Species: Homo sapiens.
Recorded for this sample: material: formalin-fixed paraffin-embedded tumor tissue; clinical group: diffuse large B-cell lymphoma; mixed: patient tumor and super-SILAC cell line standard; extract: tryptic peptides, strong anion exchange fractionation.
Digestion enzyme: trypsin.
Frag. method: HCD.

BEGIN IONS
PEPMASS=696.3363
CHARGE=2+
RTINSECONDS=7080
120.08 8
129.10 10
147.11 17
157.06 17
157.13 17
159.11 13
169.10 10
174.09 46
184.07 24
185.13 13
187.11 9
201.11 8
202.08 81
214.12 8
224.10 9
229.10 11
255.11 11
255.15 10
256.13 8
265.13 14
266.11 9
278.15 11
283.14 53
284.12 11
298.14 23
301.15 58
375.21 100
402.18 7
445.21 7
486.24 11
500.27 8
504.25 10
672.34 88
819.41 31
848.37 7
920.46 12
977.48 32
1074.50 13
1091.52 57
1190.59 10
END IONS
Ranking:
1. NSVNGTFPAEPMK (99%)
Elemental formula: C60H94N16O20S | Precursor mass error: +2.1 ppm | Bonds covered: 10 of 12 | Protein match: B-lymphocyte antigen CD20 (MS4A1, P11836) | Residues: 6-18 | Species: Homo sapiens | Precursor neutral mass: 1390.658 Da
Assigned peaks:
y3 375.21
y6 672.34
b2 202.08
b3 301.15
y10 1091.52
b3-H2O 283.14
a2 174.09
y9 977.48
y7 819.41
b2-H2O 184.07
int PAE 298.14
y1 147.11
int SV-CO 159.11
y10-NH3 1074.50
y8 920.46
int PM 229.10
y4-H2O 486.24
y2 278.15
int PA 169.10
y1-H2O 129.10
y11 1190.59
y4 504.25
int SV 187.11
int PM-CO 201.11
int VN 214.12
imm(F) 120.08
int FPAE 445.21